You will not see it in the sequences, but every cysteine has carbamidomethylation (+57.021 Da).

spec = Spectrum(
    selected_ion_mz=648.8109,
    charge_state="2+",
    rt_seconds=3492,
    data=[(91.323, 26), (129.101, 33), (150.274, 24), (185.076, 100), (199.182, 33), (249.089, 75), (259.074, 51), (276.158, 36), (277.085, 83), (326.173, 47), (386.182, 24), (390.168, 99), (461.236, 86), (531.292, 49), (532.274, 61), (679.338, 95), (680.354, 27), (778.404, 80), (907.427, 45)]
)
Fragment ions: y2 +EK (276.16) | y4 +GQ (461.24) | y5 +A (532.27) | y6 +F (679.34) | y7 +V (778.40) | b2 +M[Oxidation]E (277.09) | b3 +L (390.17) | y1-H2O (129.10) | b2-H2O (259.07) | b3-CH4SO (326.17) | a2 (249.09)
Shortlist:
  M[Oxidation]ELEVFAGQEK: 99%
PTMs: oxidation on M1
Chemical formula: C56H89N13O20S
Precursor mass error: +0.4 ppm
Protein match: Probable DNA-directed RNA polymerase subunit delta (rpoE, Q04LZ9)
Protein positions: 1-11
Protein's organism: Streptococcus pneumoniae

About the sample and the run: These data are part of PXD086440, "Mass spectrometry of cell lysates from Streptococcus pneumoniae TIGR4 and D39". The study's record names Streptococcus pneumoniae TIGR4 and Streptococcus pneumoniae D39. Recorded for this sample: strain: TIGR4; genotype: wild type; material: cell lysate; extract: size-exclusion fractions 4-5, >10 kDa, SDS-PAGE band. Proteins were subjected to digestion with trypsin. Instrument of acquisition: Q Exactive HF.